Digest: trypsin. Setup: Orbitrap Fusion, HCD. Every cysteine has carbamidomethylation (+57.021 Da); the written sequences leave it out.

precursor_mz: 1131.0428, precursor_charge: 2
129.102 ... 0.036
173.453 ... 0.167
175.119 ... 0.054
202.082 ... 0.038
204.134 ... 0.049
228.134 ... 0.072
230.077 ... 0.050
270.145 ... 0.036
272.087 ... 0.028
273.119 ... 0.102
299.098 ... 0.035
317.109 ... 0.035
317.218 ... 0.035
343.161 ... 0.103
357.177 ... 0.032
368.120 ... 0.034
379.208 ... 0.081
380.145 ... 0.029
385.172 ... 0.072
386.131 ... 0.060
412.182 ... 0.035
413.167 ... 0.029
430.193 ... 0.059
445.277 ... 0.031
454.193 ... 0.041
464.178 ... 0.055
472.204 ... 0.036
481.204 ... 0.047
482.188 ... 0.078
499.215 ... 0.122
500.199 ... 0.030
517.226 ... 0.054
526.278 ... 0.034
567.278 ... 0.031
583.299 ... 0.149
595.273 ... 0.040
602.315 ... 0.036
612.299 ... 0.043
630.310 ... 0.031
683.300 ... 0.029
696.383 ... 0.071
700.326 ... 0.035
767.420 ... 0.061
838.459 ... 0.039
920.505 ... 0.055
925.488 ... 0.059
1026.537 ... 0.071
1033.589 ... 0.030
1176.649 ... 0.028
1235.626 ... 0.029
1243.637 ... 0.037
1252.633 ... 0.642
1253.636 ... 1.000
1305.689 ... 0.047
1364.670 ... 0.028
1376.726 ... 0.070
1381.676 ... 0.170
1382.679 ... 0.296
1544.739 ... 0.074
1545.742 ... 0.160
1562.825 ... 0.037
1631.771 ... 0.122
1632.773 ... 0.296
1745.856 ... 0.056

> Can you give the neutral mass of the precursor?
Taking the proton mass 1.00728 off the m/z and then multiplying by 2 gives 2260.071 Da.

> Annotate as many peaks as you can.
1252.633: y12; 1381.676: y13; 583.299: y5; 499.215: b5-H2O; 1631.771: y15; 343.161: b3; 379.208: y3; 1544.739: y14; 228.134: b2; 696.383: y6; 1026.537: y10; 767.420: y7; 430.193: b4; 925.488: y9; 517.226: b5; 175.119: y1; 230.077: internal ND; 612.299: b6-H2O; 838.459: y8; 202.082: internal ND-CO; 602.315: a6; 412.182: b4-H2O; 299.098: internal NDS-H2O; 317.109: internal NDS; 526.278: y4; 630.310: b6; 500.199: b5-NH3; 413.167: b4-NH3; 380.145: internal SYE

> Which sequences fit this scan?
1. LNDSSISYEPETSAALGFGFR (firm, 99%)

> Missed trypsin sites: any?
Zero missed sites.

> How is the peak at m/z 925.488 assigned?
The peak at m/z 925.488 is the ion y9, which here means the last 9 residues (SAALGFGFR), charge 1+.

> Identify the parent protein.
Elongation factor 4 (lepA, A0AA86AJ50, Sulfurospirillum multivorans), residues 320 to 340.

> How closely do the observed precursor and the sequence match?
Theoretical m/z = 1131.0397, thus error = +2.8 ppm.